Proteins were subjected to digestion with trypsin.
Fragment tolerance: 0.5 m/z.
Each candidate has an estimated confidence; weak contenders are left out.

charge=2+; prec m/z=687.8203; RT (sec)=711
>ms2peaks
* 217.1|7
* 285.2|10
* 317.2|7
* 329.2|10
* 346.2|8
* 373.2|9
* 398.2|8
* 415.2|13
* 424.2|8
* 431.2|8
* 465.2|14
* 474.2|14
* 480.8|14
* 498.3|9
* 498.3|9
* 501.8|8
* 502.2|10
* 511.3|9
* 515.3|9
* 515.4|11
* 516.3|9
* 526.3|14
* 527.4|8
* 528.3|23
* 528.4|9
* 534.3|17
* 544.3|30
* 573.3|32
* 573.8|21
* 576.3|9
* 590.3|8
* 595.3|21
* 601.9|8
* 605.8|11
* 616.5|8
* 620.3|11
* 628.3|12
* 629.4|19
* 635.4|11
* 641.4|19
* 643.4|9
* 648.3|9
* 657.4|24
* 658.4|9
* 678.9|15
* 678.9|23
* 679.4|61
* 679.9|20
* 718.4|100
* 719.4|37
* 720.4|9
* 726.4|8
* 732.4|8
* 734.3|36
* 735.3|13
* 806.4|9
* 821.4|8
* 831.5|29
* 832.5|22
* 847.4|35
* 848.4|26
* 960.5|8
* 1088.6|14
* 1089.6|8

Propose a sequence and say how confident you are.
NATGALLNM[Oxidation]THSE
ID confidence: 0.99

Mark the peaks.
734.3: y6
847.4: y7
678.9: precursor-18(2+)
528.3: b6
595.3: y11(2+)
641.4: b7
480.8: y8(2+)
1088.6: y10
735.3: y6+i
415.2: b5
620.3: y5
511.3: b6-17
424.2: y7(2+)
1089.6: y10+i
398.2: b5-17
960.5: y8
217.1: y2-18

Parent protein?
Vacuolar protein 8 (VAC8, P39968), residues 186 to 198.